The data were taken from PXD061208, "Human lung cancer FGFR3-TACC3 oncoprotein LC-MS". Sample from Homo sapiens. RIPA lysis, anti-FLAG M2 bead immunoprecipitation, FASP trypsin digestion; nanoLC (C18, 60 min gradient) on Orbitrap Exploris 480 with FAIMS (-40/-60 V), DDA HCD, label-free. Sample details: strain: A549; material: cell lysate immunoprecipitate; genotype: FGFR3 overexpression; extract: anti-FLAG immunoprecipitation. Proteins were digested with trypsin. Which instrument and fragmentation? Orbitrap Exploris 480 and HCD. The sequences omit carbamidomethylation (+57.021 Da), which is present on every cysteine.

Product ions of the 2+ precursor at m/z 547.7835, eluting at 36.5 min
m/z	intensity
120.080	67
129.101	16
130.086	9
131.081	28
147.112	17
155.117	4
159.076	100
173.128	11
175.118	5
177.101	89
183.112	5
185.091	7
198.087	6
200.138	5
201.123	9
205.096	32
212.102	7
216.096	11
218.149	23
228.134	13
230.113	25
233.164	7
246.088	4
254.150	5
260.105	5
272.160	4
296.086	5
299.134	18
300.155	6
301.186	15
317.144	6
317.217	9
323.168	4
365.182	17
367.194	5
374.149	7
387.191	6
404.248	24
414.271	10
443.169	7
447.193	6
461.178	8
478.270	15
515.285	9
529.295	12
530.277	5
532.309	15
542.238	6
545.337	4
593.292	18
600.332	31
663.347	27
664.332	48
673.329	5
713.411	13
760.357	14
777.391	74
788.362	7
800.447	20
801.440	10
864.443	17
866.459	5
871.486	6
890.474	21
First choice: GFINMQSVAK [99%]
PTMs: none
Formula: C48H79N13O14S
Mass error: -6.0 ppm
Backbone bonds with an ion: 8 of 9
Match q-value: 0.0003
Source protein: Death-inducer obliterator 1 (DIDO1, Q9BTC0)
Protein positions: 1059-1068
Protein's organism: Homo sapiens
Observed mass: 1093.552 Da
Residues the ladder does not order: G1-F2
Ions assigned: 147.112 -> y1; 218.149 -> y2; 317.217 -> y3; 404.248 -> y4; 532.309 -> y5; 663.347 -> y6; 777.391 -> y7; 890.474 -> y8; 205.096 -> b2; 129.101 -> y1-H2O; 130.086 -> y1-NH3; 200.138 -> y2-H2O; 201.123 -> y2-NH3; 515.285 -> y5-NH3; 323.168 -> y6-H2O^2; 177.101 -> a2; 198.087 -> internal QS-H2O; 216.096 -> internal QS; 228.134 -> internal IN; 246.088 -> internal NM; 260.105 -> internal MQ; 374.149 -> internal NMQ; 461.178 -> internal NMQS; 120.080 -> Imm-F